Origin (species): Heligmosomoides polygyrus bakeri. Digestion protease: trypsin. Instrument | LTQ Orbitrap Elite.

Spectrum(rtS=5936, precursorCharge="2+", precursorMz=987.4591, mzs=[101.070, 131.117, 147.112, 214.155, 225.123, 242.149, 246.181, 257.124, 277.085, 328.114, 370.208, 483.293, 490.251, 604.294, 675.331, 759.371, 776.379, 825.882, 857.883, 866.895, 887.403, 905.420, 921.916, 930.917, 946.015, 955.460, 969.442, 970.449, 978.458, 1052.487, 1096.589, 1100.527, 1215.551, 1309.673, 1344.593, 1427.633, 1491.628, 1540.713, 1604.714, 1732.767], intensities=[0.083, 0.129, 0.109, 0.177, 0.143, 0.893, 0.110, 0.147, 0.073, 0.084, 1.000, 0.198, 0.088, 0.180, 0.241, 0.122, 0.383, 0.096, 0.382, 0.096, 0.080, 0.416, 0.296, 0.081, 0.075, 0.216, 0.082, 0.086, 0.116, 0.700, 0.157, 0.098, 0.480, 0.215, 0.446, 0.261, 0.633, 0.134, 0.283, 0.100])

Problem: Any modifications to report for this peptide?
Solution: Yes, the peptide is modified: oxidation on M5.

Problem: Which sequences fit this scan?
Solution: IQQIM(+15.99)EYFETANDEVK
Est. probability: 99%

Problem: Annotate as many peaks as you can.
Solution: b3 370.208 | b2 242.149 | y9 1052.487 | y12 1491.628 | y10 1215.551 | y11 1344.593 | y8 905.420 | y7 776.379 | y14-18(2+) 857.883 | y15-18(2+) 921.916 | y13 1604.714 | y12-64 1427.633 | y6 675.331 | parent-64(2+) 955.460 | b4 483.293 | y5 604.294 | a2 214.155 | internal QQ 257.124 | b2-17 225.123 | y13-64 1540.713 | b6 759.371 | parent-18(2+) 978.458 | y2 246.181 | y1 147.112 | y14 1732.767 | y14(2+) 866.895 | y4 490.251 | imm(Q) 101.070 | y15(2+) 930.917 | y8-18 887.403 | internal M(+15.99)E 277.085

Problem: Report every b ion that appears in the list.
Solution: b2, b3, b4 and b6.

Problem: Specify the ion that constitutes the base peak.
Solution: Identity of m/z 370.208: b3 - the first 3 residues (IQQ), charge 1+.